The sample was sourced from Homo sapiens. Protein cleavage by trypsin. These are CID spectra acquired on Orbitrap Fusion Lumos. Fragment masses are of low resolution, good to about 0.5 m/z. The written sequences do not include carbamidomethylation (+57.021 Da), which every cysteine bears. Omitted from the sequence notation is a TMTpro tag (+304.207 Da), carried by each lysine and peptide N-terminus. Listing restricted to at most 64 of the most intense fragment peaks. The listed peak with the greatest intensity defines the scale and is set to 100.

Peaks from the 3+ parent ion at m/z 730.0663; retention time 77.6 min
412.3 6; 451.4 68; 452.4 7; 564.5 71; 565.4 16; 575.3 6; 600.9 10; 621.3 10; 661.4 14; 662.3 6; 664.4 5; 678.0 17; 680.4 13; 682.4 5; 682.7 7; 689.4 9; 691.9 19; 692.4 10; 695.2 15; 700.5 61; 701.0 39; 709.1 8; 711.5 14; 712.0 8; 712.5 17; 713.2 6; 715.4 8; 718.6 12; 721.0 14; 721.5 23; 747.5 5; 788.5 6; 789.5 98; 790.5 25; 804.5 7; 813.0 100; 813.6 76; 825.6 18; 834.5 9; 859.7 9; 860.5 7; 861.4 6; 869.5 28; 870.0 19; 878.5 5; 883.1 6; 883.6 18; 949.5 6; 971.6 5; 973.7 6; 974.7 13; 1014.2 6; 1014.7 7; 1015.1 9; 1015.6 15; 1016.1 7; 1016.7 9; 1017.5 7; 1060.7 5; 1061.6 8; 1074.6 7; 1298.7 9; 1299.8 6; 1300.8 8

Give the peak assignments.
451.4: y1, 452.4: y1 M+1, 564.5: y2, 565.4: y2 M+1, 600.9: b8++, 661.4: b3, 662.3: b3 M+1, 682.4: b9++, 700.5: y9++, 711.5: y3, 789.5: b4, 790.5: b4 M+1, 813.0: b11++, 825.6: y4, 869.5: b12++ or b5-NH3, 971.6: y5-NH3

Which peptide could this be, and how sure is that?
ENIQPGQEYNFLK
Reliability: near certain, 99%

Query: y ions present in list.
y1, y2, y3, y4 and y9.

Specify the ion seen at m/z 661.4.
What appears at m/z 661.4 is b3, namely the first 3 residues (ENI), charge 1+.